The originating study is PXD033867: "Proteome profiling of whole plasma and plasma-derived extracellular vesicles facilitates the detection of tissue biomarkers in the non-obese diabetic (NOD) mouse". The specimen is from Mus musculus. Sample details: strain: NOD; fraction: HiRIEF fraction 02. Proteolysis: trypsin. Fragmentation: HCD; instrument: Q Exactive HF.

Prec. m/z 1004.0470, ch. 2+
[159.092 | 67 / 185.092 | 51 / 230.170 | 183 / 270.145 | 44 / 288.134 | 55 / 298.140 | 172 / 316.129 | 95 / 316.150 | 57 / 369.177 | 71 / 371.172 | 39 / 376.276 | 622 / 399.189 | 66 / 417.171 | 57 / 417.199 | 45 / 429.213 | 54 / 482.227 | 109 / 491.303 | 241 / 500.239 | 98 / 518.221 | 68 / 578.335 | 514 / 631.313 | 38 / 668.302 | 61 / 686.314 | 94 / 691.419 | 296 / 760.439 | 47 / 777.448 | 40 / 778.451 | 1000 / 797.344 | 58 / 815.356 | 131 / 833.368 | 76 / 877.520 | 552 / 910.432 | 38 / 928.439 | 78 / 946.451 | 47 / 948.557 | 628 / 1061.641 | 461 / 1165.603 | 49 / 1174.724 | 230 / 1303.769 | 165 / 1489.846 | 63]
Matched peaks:
376.276	y1 +K[TMT6plex]
491.303	y2 +D
578.335	y3 +S
691.419	y4 +L
778.451	y5 +S
877.520	y6 +V
948.557	y7 +A
1061.641	y8 +L
1174.724	y9 +I
1303.769	y10 +E
1489.846	y11 +W
316.150	b3 +DSI
417.199	b4 +T
833.368	b7 +TWE
946.451	b8 +I
760.439	y5-H2O
298.140	b3-H2O
399.189	b4-H2O
500.239	b5-H2O
686.314	b6-H2O
815.356	b7-H2O
928.439	b8-H2O
288.134	internal TW
316.129	internal WE
429.213	internal WEI
518.221	internal TTWE
159.092	imm(W)
230.170	tag ion
Peptide call: DSITTWEILAVSLSDK[TMT6plex] (secure, 99%)
PTMs: a TMT 6/10/11-plex tag on K16 | Calculated monoisotopic mass: 2006.0775 Da | Error: +1.0 ppm | Bond coverage: 13 of 15 | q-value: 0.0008 | Precursor neutral mass: 2006.079 Da